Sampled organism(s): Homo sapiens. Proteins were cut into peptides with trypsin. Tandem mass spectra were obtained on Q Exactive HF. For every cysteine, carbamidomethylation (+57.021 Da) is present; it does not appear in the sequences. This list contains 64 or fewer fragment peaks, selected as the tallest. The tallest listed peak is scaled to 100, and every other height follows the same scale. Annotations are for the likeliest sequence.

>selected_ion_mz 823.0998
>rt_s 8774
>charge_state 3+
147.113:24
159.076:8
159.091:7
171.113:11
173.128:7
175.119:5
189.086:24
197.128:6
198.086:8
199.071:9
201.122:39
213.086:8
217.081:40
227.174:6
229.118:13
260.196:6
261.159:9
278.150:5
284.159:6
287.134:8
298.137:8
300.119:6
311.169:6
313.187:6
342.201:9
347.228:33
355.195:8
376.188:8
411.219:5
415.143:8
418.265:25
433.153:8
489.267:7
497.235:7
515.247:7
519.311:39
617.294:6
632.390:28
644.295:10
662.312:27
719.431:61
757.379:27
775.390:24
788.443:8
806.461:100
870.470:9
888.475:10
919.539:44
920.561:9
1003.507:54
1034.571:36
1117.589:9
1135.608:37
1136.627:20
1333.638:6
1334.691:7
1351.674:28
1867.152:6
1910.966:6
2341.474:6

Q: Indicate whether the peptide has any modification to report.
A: Nope.

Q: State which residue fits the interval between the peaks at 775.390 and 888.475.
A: Delta = 113.085; match: leucine or isoleucine (L/I) (residue mass 113.084).

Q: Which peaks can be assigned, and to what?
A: 806.461 -> y8 | 719.431 -> y7 | 1003.507 -> b10 | 919.539 -> y9 | 217.081 -> int(SE) | 519.311 -> y5 | 201.122 -> y4-NH3++ | 1135.608 -> y11 | 1034.571 -> y10 | 347.228 -> y3 | 1351.674 -> y13 | 632.390 -> y6 | 757.379 -> b8-H2O | 662.312 -> b7 | 418.265 -> y4 | 147.113 -> y1 | 775.390 -> b8 | 189.086 -> int(SE-CO) | 229.118 -> int(LD) | 171.113 -> b2 | 644.295 -> b7-H2O | 888.475 -> b9 | 199.071 -> int(SE-H2O) | 342.201 -> int(LLD) | 870.470 -> b9-H2O | 1117.589 -> y11-H2O | 261.159 -> int(FL) | 287.134 -> int(GSAA) | 376.188 -> int(DFL) | 433.153 -> int(SETD) | 788.443 -> y8-H2O | 159.076 -> int(SA) | 497.235 -> b6-H2O | 515.247 -> b6 | 489.267 -> int(DFLL) | 311.169 -> b4-H2O | 227.174 -> int(LL) | 260.196 -> y2

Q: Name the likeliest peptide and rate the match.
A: LGSAADFLLDISETDLSSLTASIK
Certainty: 0.99

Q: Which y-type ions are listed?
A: y1, y2, y3, y4, y5, y6, y7, y8, y9, y10, y11 and y13.

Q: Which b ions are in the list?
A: b2, b6, b7, b8, b9 and b10.

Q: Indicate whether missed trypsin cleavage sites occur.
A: No missed sites.

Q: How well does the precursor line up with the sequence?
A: Against the calculated m/z of 823.0986, the error is +1.4 ppm.